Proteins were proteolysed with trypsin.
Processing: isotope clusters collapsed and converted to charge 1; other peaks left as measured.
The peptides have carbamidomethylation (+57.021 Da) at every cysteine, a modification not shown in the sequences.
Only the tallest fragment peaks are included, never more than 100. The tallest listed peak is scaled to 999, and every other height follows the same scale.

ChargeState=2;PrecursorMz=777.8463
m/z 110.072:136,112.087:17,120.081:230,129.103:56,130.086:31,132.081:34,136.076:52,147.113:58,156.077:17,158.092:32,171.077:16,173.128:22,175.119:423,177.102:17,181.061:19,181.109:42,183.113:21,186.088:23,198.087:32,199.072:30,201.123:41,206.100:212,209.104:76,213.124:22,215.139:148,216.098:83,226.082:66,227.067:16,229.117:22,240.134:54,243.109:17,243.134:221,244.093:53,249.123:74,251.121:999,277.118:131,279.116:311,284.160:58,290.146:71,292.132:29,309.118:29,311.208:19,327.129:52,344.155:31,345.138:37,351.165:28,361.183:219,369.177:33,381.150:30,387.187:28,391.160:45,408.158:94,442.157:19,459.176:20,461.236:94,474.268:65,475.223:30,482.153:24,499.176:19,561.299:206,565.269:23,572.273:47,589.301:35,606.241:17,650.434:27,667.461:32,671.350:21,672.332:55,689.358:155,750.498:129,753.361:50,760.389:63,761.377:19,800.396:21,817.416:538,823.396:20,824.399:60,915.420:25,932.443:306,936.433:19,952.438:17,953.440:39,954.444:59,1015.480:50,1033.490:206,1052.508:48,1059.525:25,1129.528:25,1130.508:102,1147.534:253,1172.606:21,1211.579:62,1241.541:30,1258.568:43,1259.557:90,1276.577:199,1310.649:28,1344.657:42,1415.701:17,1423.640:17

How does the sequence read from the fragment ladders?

The precursor sits at m/z 777.8463 with charge 2+, so the neutral mass is 1553.678 Da.

y ions, from the C-terminus, starting at water plus a proton (19.018):
y1 175.119: +156.101 = R
y2 290.146: +115.027 = D
y3 361.183: +71.037 = A
y4 474.268: +113.085 = L/I
y5 561.299: +87.031 = S
y6 689.358: +128.059 = Q
y7 760.389: +71.031 = A
y8 817.416: +57.027 = G
y9 932.443: +115.027 = D
y10 1033.490: +101.047 = T
y11 1147.534: +114.044 = N
y12 1276.577: +129.043 = E
y13 1423.640: +147.063 = F
From the last y ion up to MH+: 131.05 = M

Beginning at a proton (1.007), read the b ions from the N-terminus:
b2 279.116: +278.109 = a mass that would fit D + Y, or F + M
b3 408.158: +129.042 = E

matched_peptide = MFENTDGAQSIADR; calculated_mass = 1553.678 Da. These steps cannot tell L from I.

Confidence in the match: near certain
Explained peaks:
175.12  y1 +R
290.15  y2 +D
361.18  y3 +A
474.27  y4 +I
561.30  y5 +S
689.36  y6 +Q
760.39  y7 +A
817.42  y8 +G
932.44  y9 +D
1033.49  y10 +T
1147.53  y11 +N
1276.58  y12 +E
1423.64  y13 +F
279.12  b2 +MF
408.16  b3 +E
158.09  y1-NH3
344.16  y3-NH3
671.35  y6-H2O
672.33  y6-NH3
800.40  y8-NH3
915.42  y9-NH3
1015.48  y10-H2O
1129.53  y11-H2O
1130.51  y11-NH3
565.27  y11-H2O^2
1258.57  y12-H2O
1259.56  y12-NH3
251.12  a2
173.13  SI-CO internal
183.11  SI-H2O internal
198.09  NT-H2O internal
201.12  SI internal
216.10  NT internal
226.08  EN-H2O internal
244.09  EN internal
249.12  FE-CO internal
277.12  FE internal
327.13  ENT-H2O internal
345.14  ENT internal
387.19  SIAD internal
391.16  FEN internal
112.09  imm(R-NH3)
120.08  imm(F)